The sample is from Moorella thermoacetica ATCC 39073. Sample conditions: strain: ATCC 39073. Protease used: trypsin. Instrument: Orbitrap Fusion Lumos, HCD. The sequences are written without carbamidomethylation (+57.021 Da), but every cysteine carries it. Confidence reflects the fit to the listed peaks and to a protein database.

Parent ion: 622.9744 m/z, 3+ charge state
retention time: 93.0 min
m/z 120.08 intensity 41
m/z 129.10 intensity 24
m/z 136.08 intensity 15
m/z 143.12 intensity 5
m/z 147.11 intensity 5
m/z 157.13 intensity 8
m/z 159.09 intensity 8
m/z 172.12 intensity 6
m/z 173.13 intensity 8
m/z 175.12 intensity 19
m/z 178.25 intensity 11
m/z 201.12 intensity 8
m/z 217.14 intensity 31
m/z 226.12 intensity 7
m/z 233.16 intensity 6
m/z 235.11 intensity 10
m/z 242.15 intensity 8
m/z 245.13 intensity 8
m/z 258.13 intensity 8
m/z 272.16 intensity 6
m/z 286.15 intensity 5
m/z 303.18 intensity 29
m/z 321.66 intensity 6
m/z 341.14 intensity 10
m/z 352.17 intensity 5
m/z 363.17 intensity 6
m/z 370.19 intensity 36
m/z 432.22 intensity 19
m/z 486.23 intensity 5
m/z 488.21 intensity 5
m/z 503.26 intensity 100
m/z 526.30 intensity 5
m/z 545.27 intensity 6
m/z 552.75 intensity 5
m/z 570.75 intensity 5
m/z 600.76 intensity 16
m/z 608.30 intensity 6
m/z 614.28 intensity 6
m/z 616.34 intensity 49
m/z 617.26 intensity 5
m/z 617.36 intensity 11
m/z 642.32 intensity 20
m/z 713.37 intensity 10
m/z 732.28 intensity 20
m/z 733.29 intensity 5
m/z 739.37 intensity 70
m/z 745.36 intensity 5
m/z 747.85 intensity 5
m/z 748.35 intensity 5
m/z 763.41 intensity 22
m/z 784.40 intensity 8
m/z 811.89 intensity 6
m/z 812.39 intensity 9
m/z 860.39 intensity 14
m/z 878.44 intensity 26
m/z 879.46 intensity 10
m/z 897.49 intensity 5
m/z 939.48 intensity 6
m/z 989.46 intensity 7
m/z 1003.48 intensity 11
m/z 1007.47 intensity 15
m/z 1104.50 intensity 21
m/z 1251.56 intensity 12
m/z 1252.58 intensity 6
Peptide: MLKPQDFEDFIAEQR, confident
PTMs: none | Formula: C83H127N21O26S | Share of listed intensity explained: 52% | Cleavages seen: 11 of 14 | Measured neutral mass: 1865.901 Da | Residues whose order the peaks leave open: M1-L2, P4-D6
Ions assigned:
  175.12 y1+
  303.18 y2+
  432.22 y3+
  503.26 y4+
  616.34 y5+
  763.41 y6+
  878.44 y7+
  1007.47 y8+
  747.85 y12++
  811.89 y13++
  245.13 b2+
  713.37 b6+
  1104.50 b9+
  552.75 b9++
  1251.56 b10+
  286.15 y2-NH3+
  486.23 y4-NH3+
  217.14 a2+
  226.12 internal PQ
  341.14 internal PQD
  488.21 internal PQDF
  617.26 internal PQDFE
  120.08 F immonium
  748.35 y12++ iso1
  812.39 y13++ iso1
Likely co-fragmented peptide: ALNNLMASLSLPPSEGPR (3+), giving b5+ 526.30, y6+ 642.32, y7+ 739.37, y9+ 939.48